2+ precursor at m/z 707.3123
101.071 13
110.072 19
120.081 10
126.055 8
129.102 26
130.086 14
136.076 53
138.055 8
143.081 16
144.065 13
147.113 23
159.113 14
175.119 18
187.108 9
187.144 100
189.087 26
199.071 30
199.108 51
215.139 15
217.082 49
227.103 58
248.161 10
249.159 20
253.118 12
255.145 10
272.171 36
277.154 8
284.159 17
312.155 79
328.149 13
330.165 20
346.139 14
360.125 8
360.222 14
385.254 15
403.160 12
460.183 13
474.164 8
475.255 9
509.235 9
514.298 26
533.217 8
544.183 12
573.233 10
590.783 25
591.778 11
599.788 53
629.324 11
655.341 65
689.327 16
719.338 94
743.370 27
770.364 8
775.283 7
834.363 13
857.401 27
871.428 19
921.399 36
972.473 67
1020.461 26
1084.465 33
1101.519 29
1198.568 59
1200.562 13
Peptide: DTIYSDPM[+15.9949]DNVK, probability 99%
Modifications: oxidation on M8; Formula: C59H92N14O24S; Error: -2.1 ppm; Backbone bonds with an ion: 8 of 11; Precursor neutral mass: 1412.610 Da; Residues the ladder does not order: D1-T2, P7-M8, N10-V11
Annotation: 719.338 = y6; 312.155 = b3-H2O; 655.341 = y6-CH4SO; 136.076 = imm(Y); 217.082 = b2; 921.399 = y8; 1084.465 = y9; 199.071 = b2-H2O; 857.401 = y8-CH4SO; 1020.461 = y9-CH4SO; 189.087 = a2; 129.102 = y1-H2O; 147.113 = y1; 330.165 = b3; 360.222 = y3; 130.086 = y1-NH3; 834.363 = y7; 573.233 = internal PM[+15.9949]DNV; 475.255 = y4; 770.364 = y7-CH4SO; 474.164 = internal PM[+15.9949]DN; 360.125 = internal DPM[+15.9949]

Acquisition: Sample species: Drosophila melanogaster. The peptides result from digestion with trypsin. Run on Q Exactive, fragmented with HCD.